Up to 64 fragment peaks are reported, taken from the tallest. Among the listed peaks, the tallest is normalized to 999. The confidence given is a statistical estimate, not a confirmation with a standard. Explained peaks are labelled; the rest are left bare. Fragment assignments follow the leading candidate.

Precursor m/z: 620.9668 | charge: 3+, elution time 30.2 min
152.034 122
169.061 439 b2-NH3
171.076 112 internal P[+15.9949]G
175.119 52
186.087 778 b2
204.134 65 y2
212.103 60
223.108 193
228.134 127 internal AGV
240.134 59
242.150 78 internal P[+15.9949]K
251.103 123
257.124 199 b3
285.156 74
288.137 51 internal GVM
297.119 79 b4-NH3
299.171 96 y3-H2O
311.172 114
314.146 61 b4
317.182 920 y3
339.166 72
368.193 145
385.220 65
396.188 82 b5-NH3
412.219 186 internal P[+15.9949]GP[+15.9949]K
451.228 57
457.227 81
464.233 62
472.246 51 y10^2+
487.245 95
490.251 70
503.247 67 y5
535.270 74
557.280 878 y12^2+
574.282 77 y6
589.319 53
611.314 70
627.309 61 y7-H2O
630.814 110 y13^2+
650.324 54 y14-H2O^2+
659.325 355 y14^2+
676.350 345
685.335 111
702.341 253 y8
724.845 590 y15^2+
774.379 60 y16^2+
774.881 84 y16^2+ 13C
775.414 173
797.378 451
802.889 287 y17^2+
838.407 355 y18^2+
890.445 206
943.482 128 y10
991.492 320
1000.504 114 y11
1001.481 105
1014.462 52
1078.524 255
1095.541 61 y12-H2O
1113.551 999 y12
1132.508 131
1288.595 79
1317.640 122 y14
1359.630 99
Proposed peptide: GQAGVMGFP[+15.9949]GP[+15.9949]KGAAGEP[+15.9949]GK [0.75]; or something unlisted [0.25]
Observed mass: 1859.879 Da

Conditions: Material from Homo sapiens was analysed. Protease used: trypsin. MS2 spectra: HCD, acquired on Orbitrap Fusion Lumos.